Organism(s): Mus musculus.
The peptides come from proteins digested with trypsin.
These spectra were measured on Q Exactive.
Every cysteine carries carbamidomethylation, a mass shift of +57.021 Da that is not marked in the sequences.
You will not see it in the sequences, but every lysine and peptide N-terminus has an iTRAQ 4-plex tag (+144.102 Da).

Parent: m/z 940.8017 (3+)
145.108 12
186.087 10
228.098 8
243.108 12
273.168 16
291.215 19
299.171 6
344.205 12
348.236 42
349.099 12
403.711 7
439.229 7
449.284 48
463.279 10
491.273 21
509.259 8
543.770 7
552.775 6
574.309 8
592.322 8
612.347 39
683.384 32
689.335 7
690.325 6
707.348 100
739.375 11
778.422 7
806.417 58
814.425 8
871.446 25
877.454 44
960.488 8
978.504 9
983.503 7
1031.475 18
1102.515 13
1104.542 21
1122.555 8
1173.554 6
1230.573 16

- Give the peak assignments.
  whole tag 145.11 | internal GQ 186.09 | internal GQG 243.11 | b1 273.17 | y1 291.22 | internal LGQ 299.17 | b2 344.21 | y2 348.24 | internal CGM 349.10 | y3 449.28 | a3 463.28 | b3 491.27 | b4-H2O 574.31 | b4 592.32 | y4 612.35 | y5 683.38 | b5-H2O 689.34 | b5-NH3 690.33 | b5 707.35 | a6 778.42 | b6 806.42 | y6 814.43 | y7 871.45 | b7 877.45 | b8-H2O 960.49 | b8 978.50 | y8 1031.48 | y9 1102.52 | b10-H2O 1104.54 | b10 1122.56 | y10 1173.55 | y11 1230.57

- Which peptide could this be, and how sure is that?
  QAFTDVATGSLGQGLGAACGMAYTGK
Match probability: 0.99
Competing matches: none found

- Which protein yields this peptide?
  Transketolase (Tkt, P40142), residues 115 to 140.

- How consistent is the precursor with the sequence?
  We calculate m/z 940.8015, so the error is +0.2 ppm.

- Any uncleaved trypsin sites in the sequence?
  No missed sites.

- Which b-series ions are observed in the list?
  b1, b2, b3, b4, b5, b6, b7, b8 and b10.